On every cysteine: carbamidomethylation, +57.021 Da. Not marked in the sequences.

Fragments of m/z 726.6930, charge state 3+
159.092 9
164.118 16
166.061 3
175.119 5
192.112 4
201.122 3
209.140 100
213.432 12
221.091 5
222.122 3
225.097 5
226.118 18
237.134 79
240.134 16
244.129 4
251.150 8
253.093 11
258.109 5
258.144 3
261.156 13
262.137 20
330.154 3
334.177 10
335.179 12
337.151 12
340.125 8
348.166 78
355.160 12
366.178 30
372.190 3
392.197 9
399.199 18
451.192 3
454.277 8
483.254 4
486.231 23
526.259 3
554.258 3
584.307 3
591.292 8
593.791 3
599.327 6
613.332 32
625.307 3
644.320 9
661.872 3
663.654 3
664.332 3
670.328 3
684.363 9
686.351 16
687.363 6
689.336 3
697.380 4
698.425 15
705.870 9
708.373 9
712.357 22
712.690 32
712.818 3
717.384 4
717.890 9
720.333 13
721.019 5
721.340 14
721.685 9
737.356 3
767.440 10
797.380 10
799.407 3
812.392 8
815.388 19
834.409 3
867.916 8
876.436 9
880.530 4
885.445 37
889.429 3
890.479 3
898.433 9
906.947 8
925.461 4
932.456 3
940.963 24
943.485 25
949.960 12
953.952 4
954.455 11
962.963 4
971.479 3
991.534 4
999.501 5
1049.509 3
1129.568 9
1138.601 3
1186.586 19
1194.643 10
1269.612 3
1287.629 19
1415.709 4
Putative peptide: HVEPQEK[Carbamyl]TGWKESISHDK
Confidence: probable
Elemental formula: C94H144N28O32 | Bond coverage: 13 of 17 | Source protein: Thymosin beta (DPMN_113171, A0A9D4KH13) | Taxon: Dreissena polymorpha | Precursor neutral mass: 2177.057 Da
Interpreted peaks:
* 209.140 = a(2)
* 237.134 = b(2)
* 348.166 = b(3)-H2O
* 366.178 = b(3)
* 943.485 = y(8)
* 486.231 = y(4)
* 262.137 = y(2)
* 1186.586 = y(10)
* 815.388 = y(7)
* 1287.629 = y(11)
* 399.199 = y(3)
* 226.118 = PQ internal
* 240.134 = KE-H2O internal
* 686.351 = y(6)
* 720.333 = b(6)
* 355.160 = EPQ internal
* 949.960 = b(16)-H2O++
* 337.151 = EPQ-H2O internal
* 253.093 = HD internal
* 797.380 = y(7)-H2O
* 898.433 = y(15)-NH3++
* 159.092 = immonium W
* 644.320 = y(11)++
* 1129.568 = y(9)
* 591.292 = b(5)
* 340.125 = SHD internal
* 906.947 = y(15)++
* 721.019 = parent-NH3+++
* 225.097 = SH internal
* 258.109 = QE internal
* 962.963 = y(16)-NH3++
* 244.129 = y(2)-H2O
* 925.461 = y(8)-H2O
* 1049.509 = b(9)
* 1269.612 = y(11)-H2O
* 201.122 = SI internal
* 593.791 = y(10)++
* 971.479 = y(16)++
* 258.144 = KE internal
* 526.259 = PQEK[Carbamyl] internal

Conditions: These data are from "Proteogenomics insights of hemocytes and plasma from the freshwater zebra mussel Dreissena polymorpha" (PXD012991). Material from Dreissena polymorpha was analysed. enzyme=trypsin. For these measurements the instrument was Q Exactive.